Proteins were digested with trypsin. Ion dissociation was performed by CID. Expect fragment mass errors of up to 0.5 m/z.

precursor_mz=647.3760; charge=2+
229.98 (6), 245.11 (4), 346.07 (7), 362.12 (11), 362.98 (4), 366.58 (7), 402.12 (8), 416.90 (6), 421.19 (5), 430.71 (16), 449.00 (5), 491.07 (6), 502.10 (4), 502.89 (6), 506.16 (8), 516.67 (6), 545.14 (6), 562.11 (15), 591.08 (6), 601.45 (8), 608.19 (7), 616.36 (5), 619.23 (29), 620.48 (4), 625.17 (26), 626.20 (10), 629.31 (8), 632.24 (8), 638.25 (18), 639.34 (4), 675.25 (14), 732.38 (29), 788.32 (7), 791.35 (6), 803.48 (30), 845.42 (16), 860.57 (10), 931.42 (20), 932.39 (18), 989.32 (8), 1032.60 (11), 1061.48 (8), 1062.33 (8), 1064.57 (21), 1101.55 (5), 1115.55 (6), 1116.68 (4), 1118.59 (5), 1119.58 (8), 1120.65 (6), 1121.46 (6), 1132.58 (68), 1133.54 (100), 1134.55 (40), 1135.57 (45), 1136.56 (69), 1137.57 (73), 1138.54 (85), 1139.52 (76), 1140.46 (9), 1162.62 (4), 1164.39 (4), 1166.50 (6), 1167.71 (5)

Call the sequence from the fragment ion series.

Precursor (2+) at m/z 647.3760: neutral mass 1292.737 Da.

y series, read from the C-terminus, starting from water plus a proton (19.018):
y ion 491.07: +472.05 = residues left unassigned
y ion 562.11: +71.04 = A
y ion 675.25: +113.14 = L/I
y ion 788.32: +113.07 = L/I
y ion 845.42: +57.10 = G
y ion 932.39: +86.97 = S
Difference between MH+ and the last y ion: 361.35 = G with the terminal +304.21

b series, N-terminal end first, starting from the mass of a proton (1.007):
b1 362.12: +361.11 = G with the terminal +304.21
b3 506.16: +144.04 = possibly G + S
b4 619.23: +113.07 = L/I
b5 732.38: +113.15 = L/I
b6 803.48: +71.10 = A
b ion 931.42: +127.94 = possibly Q, or A + G
b ion 1032.60: +101.18 = T
b ion 1119.58: +86.98 = S
From the final b ion to the whole peptide (MH+ minus water): 156.15 = R

From these steps alone: [iTRAQ8plex]-GSGLLA(127.94 Da)TSR. L stands for leucine or isoleucine, which have the same mass.

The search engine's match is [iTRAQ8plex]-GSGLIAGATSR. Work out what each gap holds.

127.94 = GA (calculated 128.059)
Whole peptide: calculated 1292.736 Da, measured 1292.737.

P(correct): 99%
Annotated peaks: 803.48 b6 | 732.38 b5 | 619.23 b4 | 931.42 b8 | 932.39 y10 | 638.25 precursor-H2O++ | 845.42 y9 | 562.11 y6 | 675.25 y7 | 1032.60 b9 | 362.12 b1 | 1119.58 b10 | 506.16 b3 | 788.32 y8 | 346.07 y3-NH3 | 491.07 y5 | 1120.65 b10 iso1 | 545.14 y6-NH3 | 1101.55 b10-H2O | 421.19 a2 | 245.11 y2-NH3